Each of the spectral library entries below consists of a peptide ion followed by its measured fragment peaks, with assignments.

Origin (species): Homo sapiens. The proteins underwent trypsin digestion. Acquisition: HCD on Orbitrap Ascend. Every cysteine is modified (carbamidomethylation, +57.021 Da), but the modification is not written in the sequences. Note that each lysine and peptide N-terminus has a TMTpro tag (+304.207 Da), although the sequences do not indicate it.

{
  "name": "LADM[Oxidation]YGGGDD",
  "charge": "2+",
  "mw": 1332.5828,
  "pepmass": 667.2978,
  "ions": {"136.062": 25, "136.075": [66, "Y immonium"], "145.061": [6, "int(GD-CO)"], "158.092": 6, "172.071": [5, "int(GGG)"], "173.055": [12, "int(GD)"], "175.119": 8, "214.034": 6, "230.077": [18, "int(GGD)"], "232.140": 8, "249.072": [25, "y2"], "263.069": [9, "int(DM[Oxidation])"], "287.098": [19, "int(GGGD)"], "288.082": [7, "y3-H2O"], "305.214": [8, "cleaved tag"], "306.092": [6, "y3"], "334.106": [5, "int(ADM[Oxidation])"], "344.203": 5, "345.104": [6, "y4-H2O"], "363.114": [6, "y4"], "363.180": 5, "376.202": 13, "390.303": [11, "a1"], "402.125": [10, "y5-H2O"], "402.732": 18, "411.737": 10, "418.298": [39, "b1"], "420.135": [6, "y5"], "450.161": 8, "454.245": 8, "486.244": 6, "489.335": [23, "b2"], "506.362": 7, "529.255": 6, "547.265": 57, "583.198": [5, "y6"], "604.362": [100, "b3"], "609.316": 11, "616.288": 12, "618.322": 93, "618.356": 4, "620.358": 11, "621.388": 5, "626.294": 5, "627.327": 26, "659.406": 5, "687.398": [26, "b4-CH4SO"], "689.378": 34, "751.396": [91, "b4"], "822.464": 14, "850.463": [10, "b5-CH4SO"], "886.465": [11, "a5"], "907.483": [12, "b6-CH4SO"], "914.459": [13, "b5"], "964.506": [5, "b7-CH4SO"], "971.482": [10, "b6"], "1021.530": [5, "b8-CH4SO"], "1028.503": [10, "b7"], "1057.490": 5, "1074.496": 11, "1075.499": 13, "1078.508": 8, "1079.518": 9, "1080.516": 12}
}
Reliability: secure, 99%

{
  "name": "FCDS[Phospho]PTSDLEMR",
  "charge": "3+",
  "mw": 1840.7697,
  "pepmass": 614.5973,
  "ions": {"120.081": [6, "F immonium"], "122.060": 4, "139.087": 8, "157.061": 4, "158.092": [4, "y1-NH3"], "167.081": 11, "171.113": 6, "175.119": [20, "y1"], "181.097": 4, "208.108": 11, "219.076": 9, "230.170": 4, "254.113": 20, "289.132": [7, "y2-NH3"], "305.214": [9, "cleaved tag"], "306.159": [55, "y2"], "345.086": 4, "365.109": 11, "378.703": 4, "400.164": 5, "410.211": 7, "424.208": 7, "424.287": [8, "a1"], "432.711": 4, "433.213": 81, "435.202": [18, "y3"], "451.320": 7, "452.283": [61, "b1"], "469.310": 9, "474.730": [13, "y8^2"], "483.737": 11, "488.729": 7, "491.717": 4, "497.735": 13, "500.232": 6, "509.238": [7, "y9-H3PO4^2"], "518.248": 11, "521.305": 9, "532.245": 5, "548.286": [52, "y4"], "565.319": 7, "566.750": [4, "y10-H3PO4^2"], "569.932": 5, "575.935": 33, "580.755": 5, "584.319": [13, "a2"], "589.759": 6, "598.766": 11, "612.313": [40, "b2"], "629.341": 13, "635.381": 8, "663.313": [43, "y5"], "710.824": 8, "727.341": [19, "b3"], "750.344": [100, "y6"], "796.362": [37, "b4-H3PO4"], "815.372": 6, "833.378": [7, "y7-H2O"], "851.392": [72, "y7"], "861.374": 9, "948.448": [11, "y8"], "999.452": 5, "1132.492": [8, "y10-H3PO4"], "1274.516": 4}
}
Reliability: secure, 99%

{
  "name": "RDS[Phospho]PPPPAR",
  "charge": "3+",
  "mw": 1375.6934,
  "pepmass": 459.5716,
  "ions": {"158.092": [4, "y1-NH3"], "175.119": [24, "y1"], "195.112": [2, "int(PP)"], "201.123": 12, "220.634": [3, "y4^2"], "231.161": [5, "b1^2"], "238.812": 4, "252.682": 14, "269.161": [10, "y5^2"], "283.176": 2, "284.160": 3, "288.675": [25, "b2^2"], "297.679": 2, "309.188": 5, "314.180": 3, "317.687": [10, "y6^2"], "318.193": 5, "322.685": 4, "323.185": [100, "b3-H3PO4^2"], "326.182": [3, "y3-NH3"], "332.191": 8, "343.208": [6, "y3"], "349.201": 14, "358.176": 11, "363.169": [2, "b3-H2O^2"], "363.200": [3, "int(PPPA)"], "371.712": [10, "b4-H3PO4^2"], "372.174": [6, "b3^2"], "380.229": 4, "410.254": 5, "410.716": 3, "420.239": [4, "b5-H3PO4^2"], "420.909": 7, "423.234": [7, "y4-NH3"], "426.560": 3, "426.913": [55, "p-H3PO4^3"], "432.916": 23, "440.261": [23, "y4"], "444.288": 2, "468.764": [2, "b6-H3PO4^2"], "469.227": [4, "b5^2"], "477.282": 3, "478.264": 3, "484.228": 3, "489.243": 2, "490.245": 3, "491.245": 3, "520.287": [5, "y5-NH3"], "537.314": [28, "y5"], "552.813": [3, "b8-H3PO4^2"], "558.800": 2, "559.299": 5, "559.797": 8, "561.806": 6, "562.806": 7, "568.802": 2, "574.335": 2, "616.357": 2, "617.337": [4, "y6-NH3"], "628.337": 5, "634.366": [77, "y6"], "645.364": [15, "b3-H3PO4"], "703.388": [6, "y7-H3PO4"], "818.412": [2, "y8-H3PO4"]}
}
Reliability: secure, 99%

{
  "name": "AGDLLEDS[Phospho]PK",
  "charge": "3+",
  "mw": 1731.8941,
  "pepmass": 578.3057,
  "ions": {"139.086": 3, "140.010": 2, "157.097": 3, "167.081": 10, "185.055": 1, "185.092": 2, "195.076": 2, "215.139": [2, "int(LE-CO)"], "227.066": 4, "230.170": 3, "243.133": [3, "int(LE)"], "250.679": 2, "254.113": 4, "264.676": 2, "273.682": 3, "274.198": 3, "274.690": [24, "y2^2"], "296.087": 4, "300.195": 2, "305.213": [7, "cleaved tag"], "309.200": [9, "y3-H3PO4^2"], "314.099": 2, "323.198": 4, "343.711": 10, "365.145": 5, "366.223": 3, "366.714": [27, "y4-H3PO4^2"], "376.251": [6, "b1"], "388.287": 13, "405.314": 2, "422.230": 8, "433.273": [3, "b2"], "450.338": 4, "451.320": [30, "y1"], "461.304": 4, "469.768": 2, "487.777": [2, "y6-H3PO4^2"], "545.646": [2, "p-H3PO4^3"], "547.298": 3, "547.393": 3, "548.300": [75, "b3"], "548.372": [31, "y2"], "617.393": [7, "y3-H3PO4"], "633.389": [4, "a4"], "645.388": 2, "660.380": 4, "661.384": [100, "b4"], "686.415": 2, "714.412": 2, "731.437": 4, "732.421": [27, "y4-H3PO4"], "746.473": [6, "a5"], "773.466": 2, "774.467": [41, "b5"], "830.397": [2, "y4"], "842.466": 2, "843.453": 10, "861.463": [9, "y5-H3PO4"], "875.516": [2, "a6"], "903.510": [20, "b6"], "920.536": 2, "941.432": [3, "y5-H2O"], "1018.537": [4, "b7"], "1087.558": [9, "b8-H3PO4"]}
}
Reliability: secure, 99%

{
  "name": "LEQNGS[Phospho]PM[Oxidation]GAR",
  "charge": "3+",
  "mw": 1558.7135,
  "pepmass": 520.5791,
  "ions": {"175.119": [20, "y1"], "196.108": 5, "226.082": 6, "240.098": 8, "241.093": 5, "242.137": [6, "y5-CH4SO^2"], "246.156": [4, "y2"], "274.136": [24, "y5^2"], "303.177": [35, "y3"], "305.158": 12, "305.214": [20, "cleaved tag"], "308.647": [8, "y6-H3PO4^2"], "337.114": 4, "337.158": [25, "y7-H3PO4^2"], "344.662": 6, "369.224": 9, "376.660": 12, "386.214": [28, "y4-CH4SO"], "390.303": [16, "a1"], "404.156": 5, "409.182": 4, "417.295": 4, "418.298": [100, "b1"], "441.182": 6, "449.232": 8, "450.213": [21, "y4"], "454.908": 7, "455.237": 10, "460.911": 10, "466.743": 11, "470.565": 4, "471.246": 8, "471.767": 13, "471.788": 23, "475.257": 6, "475.748": 14, "476.241": 12, "476.569": 11, "481.915": 7, "482.245": 15, "483.267": [32, "y5-CH4SO"], "484.262": 20, "546.356": 5, "547.266": [34, "y5"], "547.341": [89, "b2"], "564.368": 17, "574.352": 6, "609.310": 29, "616.286": [5, "y6-H3PO4"], "647.406": [6, "a3"], "673.308": [32, "y7-H3PO4"], "675.400": [40, "b3"], "692.426": 9, "706.326": 13, "723.353": 22, "770.325": 13, "787.351": [22, "y8-H3PO4"], "789.441": [10, "b4"], "817.356": 6, "834.384": 7, "881.357": 5, "898.382": 7, "898.460": 5, "915.485": [9, "b6-H3PO4"]}
}
Reliability: secure, 99%